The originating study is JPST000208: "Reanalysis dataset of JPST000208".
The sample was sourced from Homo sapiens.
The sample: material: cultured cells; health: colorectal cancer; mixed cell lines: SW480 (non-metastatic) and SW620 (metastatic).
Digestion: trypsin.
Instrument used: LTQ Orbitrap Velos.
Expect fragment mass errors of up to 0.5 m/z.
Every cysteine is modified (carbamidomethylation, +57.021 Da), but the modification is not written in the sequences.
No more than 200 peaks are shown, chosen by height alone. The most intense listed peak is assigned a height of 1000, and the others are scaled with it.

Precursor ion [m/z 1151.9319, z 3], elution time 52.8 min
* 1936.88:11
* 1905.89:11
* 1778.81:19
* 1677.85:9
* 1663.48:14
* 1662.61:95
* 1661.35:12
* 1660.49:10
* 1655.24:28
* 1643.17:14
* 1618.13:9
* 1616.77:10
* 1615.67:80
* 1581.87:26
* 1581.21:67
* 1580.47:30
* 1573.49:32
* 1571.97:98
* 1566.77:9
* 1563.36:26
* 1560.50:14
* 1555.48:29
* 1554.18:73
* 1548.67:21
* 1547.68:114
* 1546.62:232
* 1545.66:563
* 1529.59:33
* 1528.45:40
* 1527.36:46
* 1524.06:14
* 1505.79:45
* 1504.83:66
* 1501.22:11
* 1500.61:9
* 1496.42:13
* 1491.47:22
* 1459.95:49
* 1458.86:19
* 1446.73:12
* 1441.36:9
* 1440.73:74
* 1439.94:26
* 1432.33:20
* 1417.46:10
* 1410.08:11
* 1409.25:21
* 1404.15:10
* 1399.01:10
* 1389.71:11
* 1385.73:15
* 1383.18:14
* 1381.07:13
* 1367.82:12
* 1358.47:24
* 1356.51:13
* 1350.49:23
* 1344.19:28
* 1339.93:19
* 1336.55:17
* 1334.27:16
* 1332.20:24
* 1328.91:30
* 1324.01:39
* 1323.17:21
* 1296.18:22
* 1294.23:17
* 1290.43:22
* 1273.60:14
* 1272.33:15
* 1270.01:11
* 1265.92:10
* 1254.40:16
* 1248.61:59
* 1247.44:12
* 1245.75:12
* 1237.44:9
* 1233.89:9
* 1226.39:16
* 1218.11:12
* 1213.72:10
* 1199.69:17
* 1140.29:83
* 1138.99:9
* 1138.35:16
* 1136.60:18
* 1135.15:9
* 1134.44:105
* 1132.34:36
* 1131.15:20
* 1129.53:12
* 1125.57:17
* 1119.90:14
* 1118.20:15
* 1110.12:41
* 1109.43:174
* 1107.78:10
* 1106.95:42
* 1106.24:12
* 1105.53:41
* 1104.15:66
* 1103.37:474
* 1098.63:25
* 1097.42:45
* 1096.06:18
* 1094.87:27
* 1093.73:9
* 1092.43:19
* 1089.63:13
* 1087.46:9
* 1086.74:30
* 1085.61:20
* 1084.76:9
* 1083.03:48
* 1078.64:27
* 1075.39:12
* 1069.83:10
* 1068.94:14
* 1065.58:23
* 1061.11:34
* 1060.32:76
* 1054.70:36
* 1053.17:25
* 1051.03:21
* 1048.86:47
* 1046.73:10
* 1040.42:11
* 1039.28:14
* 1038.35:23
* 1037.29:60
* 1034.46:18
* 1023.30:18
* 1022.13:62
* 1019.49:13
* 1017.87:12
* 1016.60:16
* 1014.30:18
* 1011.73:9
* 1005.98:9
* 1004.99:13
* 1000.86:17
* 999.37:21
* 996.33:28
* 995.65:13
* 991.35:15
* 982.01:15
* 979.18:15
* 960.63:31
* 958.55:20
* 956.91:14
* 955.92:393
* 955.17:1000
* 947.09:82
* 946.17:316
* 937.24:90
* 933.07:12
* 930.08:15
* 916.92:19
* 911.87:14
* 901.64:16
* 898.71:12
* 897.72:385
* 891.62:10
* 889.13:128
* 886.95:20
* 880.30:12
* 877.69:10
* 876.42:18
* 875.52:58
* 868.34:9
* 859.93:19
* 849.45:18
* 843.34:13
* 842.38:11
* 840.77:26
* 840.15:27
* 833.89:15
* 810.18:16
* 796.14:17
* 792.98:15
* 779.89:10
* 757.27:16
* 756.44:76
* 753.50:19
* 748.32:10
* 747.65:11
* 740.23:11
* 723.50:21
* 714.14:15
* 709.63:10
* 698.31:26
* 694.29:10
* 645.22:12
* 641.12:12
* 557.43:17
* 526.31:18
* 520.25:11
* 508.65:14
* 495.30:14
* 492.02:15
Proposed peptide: HRPELIEYDKLRKDDPVTNLNNAFEVAEK (confidence 0.99)
Modified residues: none
Formula: C152H241N43O49
Precursor error: +1.5 ppm
Share of listed intensity explained: 42%
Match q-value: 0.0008
Taxon: Homo sapiens
Observed mass: 3452.774 Da
Residues the ladder does not order: H1-E7, Y8-K13, P16-V17, L20-E25, V26-K29
Fragment annotation:
840.15	b13^2
875.52	b7
876.42	b7 isotope
897.72	b14^2
946.17	b15-H2O^2
955.17	b15^2
1053.17	b17^2
1103.37	b28^3 or b18^2
1134.44	y10
1248.61	y11
1290.43	y22^2
1504.83	b25^2
1545.66	y14
1546.62	y14 isotope
1571.97	y27-H2O^2